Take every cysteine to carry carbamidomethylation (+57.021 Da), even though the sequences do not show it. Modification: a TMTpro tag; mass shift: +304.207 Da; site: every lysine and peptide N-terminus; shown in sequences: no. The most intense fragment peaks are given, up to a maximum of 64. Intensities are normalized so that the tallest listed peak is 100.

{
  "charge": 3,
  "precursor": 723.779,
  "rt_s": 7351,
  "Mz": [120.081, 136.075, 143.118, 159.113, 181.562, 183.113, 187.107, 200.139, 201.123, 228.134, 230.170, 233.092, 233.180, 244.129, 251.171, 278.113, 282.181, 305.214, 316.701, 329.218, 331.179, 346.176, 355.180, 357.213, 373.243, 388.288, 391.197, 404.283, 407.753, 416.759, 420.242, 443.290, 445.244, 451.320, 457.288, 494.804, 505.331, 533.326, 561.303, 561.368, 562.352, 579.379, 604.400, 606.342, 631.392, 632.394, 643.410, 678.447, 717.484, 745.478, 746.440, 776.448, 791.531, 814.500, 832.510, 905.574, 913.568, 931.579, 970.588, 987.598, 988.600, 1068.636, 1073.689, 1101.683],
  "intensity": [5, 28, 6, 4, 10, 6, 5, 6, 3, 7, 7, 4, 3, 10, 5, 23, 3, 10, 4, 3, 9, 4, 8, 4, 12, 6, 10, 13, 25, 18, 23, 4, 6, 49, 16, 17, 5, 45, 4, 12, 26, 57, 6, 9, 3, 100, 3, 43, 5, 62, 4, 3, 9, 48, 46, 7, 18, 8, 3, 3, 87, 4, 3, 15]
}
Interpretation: DIVISVGIYNLVQK
Certainty: very strong
PTMs: only the fixed ones | Elemental formula: C88[13C]14H171N19[15N]4O27 | Calculated monoisotopic mass: 2168.3066 Da | Intensity explained: 79% | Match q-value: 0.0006 | Species: Homo sapiens | Observed mass: 2168.315 Da | Order not shown by the fragments: none
Peaks accounted for:
- Y immonium, 136.075
- internal-SV-CO, 159.113
- internal-IS-H2O, 183.113
- internal-SV, 187.107
- internal-NL-CO, 200.139
- internal-IS, 201.123
- internal-NL, 228.134
- internal-SVG, 244.129
- internal-YN, 278.113
- cleaved tag, 305.214
- internal-ISVG, 357.213
- internal-IYN, 391.197
- b1, 420.242
- y1, 451.320
- a2, 505.331
- b2, 533.326
- y2-H2O, 561.368
- y2-NH3, 562.352
- y2, 579.379
- a3, 604.400
- b3, 632.394
- y3, 678.447
- a4, 717.484
- b4, 745.478
- y4, 791.531
- b5-H2O, 814.500
- b5, 832.510
- y5, 905.574
- b6-H2O, 913.568
- b6, 931.579
- b7-H2O, 970.588
- b7, 988.600
- y6, 1068.636
- a8, 1073.689
- b8, 1101.683

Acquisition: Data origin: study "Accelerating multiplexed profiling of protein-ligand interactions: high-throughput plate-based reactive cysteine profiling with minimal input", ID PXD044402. The analysed material came from Homo sapiens. Sample details: strain: HEK293T; material: cell lysate; extract: DBIA-labelled cysteine peptides, streptavidin enrichment. Digested with trypsin. MS/MS on Orbitrap Eclipse, fragmentation by HCD.